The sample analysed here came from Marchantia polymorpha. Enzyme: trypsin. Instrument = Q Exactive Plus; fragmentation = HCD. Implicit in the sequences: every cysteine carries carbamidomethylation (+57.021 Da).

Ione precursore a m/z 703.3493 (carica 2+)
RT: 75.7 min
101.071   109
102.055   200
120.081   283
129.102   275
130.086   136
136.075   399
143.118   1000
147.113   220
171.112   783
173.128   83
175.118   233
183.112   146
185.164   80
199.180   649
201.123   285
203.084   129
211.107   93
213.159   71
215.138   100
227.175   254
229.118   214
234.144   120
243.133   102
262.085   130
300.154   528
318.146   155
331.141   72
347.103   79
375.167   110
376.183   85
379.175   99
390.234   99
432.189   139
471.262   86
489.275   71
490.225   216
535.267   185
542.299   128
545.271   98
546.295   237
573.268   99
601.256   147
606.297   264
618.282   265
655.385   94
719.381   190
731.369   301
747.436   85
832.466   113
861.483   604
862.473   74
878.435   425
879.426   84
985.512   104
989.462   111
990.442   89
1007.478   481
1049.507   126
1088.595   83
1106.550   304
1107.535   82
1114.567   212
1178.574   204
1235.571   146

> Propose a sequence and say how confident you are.
GIEVEFLQNNDK (near certain)

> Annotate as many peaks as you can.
{"immonium Q": 101.07, "immonium E": 102.06, "immonium F": 120.08, "y1-H2O": 129.10, "y1-NH3": 130.09, "a2": 143.12, "y1": 147.11, "b2": 171.11, "internal EV-CO": 201.12, "internal EV-H2O": 211.11, "internal IE-CO": 215.14, "internal EV": 229.12, "internal IE": 243.13, "b3": 300.15, "y3": 376.18, "y4": 490.23, "y5-NH3": 601.26, "y5": 618.28, "y6": 731.37, "y7": 878.44, "y8-H2O": 989.46, "y8-NH3": 990.44, "y8": 1007.48, "y9": 1106.55}
Likely also present: LIEGCLIAGVGM[Oxidation]R/2 at m/z 702.87, with y1 175.12, b2 227.18, y3 379.18, y5 535.27, b5 573.27, y6 606.30, y7 719.38, y8 832.47